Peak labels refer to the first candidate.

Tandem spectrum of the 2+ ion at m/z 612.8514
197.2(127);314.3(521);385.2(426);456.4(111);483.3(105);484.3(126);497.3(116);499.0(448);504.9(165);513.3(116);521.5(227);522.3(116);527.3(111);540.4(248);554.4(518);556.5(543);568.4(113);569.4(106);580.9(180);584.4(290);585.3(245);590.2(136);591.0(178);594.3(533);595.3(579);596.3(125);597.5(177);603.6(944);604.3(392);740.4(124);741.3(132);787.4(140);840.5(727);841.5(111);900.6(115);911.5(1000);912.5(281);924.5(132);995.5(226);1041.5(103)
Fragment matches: y3 at 314.3, y4 at 385.2, b9²⁺ at 456.4, y5 at 484.3, b10²⁺ at 504.9, b5 at 513.3, b11²⁺ at 554.4, y6 at 597.5, precursor-H2O²⁺ at 603.6, b7 at 741.3, b8 at 840.5, b8 13C at 841.5, b9 at 911.5, b9 13C at 912.5, y9 at 924.5, y10 at 995.5
Top candidate: TKAPDDLVAPVV
Match probability: 99%
Mods: none | Theoretical neutral mass: 1223.6762 Da | Precursor mass error: +9.9 ppm | Intensity explained: 51% | Cleavages seen: 9 of 11 | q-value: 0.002 | Precursor neutral mass: 1223.688 Da | Cleavage: one end was not made by the enzyme | Residues the ladder does not order: T1-K2, P4-D5

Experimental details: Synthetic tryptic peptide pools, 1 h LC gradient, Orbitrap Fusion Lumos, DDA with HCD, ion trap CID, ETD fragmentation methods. Sample details: run type: standard; material: synthetic tryptic peptide pool. Spectra were acquired by CID fragmentation. Expect fragment mass errors of up to 0.5 m/z. Material: synthetic peptides.